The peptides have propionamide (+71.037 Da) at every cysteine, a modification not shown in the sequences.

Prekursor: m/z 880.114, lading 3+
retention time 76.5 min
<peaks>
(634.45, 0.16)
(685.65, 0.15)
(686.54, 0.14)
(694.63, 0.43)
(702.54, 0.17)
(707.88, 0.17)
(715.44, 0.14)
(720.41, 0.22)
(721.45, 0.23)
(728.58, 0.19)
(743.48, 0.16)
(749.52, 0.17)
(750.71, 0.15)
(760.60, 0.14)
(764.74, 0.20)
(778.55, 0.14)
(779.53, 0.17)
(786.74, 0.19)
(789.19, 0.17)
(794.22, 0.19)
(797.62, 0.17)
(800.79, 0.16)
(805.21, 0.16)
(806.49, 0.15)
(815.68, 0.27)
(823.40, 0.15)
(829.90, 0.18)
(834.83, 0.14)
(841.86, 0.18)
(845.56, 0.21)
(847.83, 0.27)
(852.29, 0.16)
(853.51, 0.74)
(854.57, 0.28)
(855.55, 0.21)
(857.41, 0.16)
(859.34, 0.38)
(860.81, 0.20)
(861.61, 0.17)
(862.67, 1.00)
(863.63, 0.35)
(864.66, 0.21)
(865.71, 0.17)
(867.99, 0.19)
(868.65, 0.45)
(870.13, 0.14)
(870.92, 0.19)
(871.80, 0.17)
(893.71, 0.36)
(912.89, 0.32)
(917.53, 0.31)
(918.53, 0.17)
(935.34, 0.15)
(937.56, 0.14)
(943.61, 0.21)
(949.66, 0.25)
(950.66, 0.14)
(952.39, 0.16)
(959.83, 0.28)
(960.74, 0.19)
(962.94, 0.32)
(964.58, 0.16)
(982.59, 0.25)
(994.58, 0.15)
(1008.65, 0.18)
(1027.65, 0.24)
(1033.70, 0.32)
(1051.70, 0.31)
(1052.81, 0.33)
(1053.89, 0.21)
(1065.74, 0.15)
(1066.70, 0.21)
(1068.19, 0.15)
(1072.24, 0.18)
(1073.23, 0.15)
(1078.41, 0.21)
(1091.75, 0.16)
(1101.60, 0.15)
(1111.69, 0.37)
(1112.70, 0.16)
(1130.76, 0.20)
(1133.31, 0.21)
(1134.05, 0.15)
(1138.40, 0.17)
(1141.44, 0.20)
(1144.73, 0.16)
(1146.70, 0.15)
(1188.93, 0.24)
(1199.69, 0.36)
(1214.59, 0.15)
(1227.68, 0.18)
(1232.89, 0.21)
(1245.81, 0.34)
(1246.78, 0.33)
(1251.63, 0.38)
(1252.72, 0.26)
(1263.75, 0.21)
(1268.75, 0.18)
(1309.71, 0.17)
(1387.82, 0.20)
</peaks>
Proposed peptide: ENVLEETPAGNIFIEEPGYYILK
Confidence in the match: fairly high
Lower-ranked matches: none in contention
Mods: none; Elemental formula: C122H184N26O39; Matched intensity: 15%; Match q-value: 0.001; Residues the ladder does not order: E1-E5, P8-I12, F13-I14, P17-K23
Assigned peaks: 853.51 y7; 1111.69 y9; 893.71 b16^2; 912.89 y16^2; 962.94 y17^2; 854.57 y7+i; 982.59 y8; 1027.65 y18^2; 764.74 b14^2; 634.45 b12^2; 1112.70 y9+i

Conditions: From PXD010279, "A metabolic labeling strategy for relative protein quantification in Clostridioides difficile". organism=Clostridioides difficile 630. Recorded for this sample: strain: 630Δerm; material: cells; extract: cytosolic protein fraction; medium: brain heart infusion (BHI) complex medium; time: late exponential phase; internal standard: 15N-labelled cells grown on 15N-CDCM. The proteins had been digested by trypsin. The instrument was LTQ Orbitrap Velos, and the fragmentation method was CID. Fragments were measured at unit resolution, so match them within 0.5 m/z.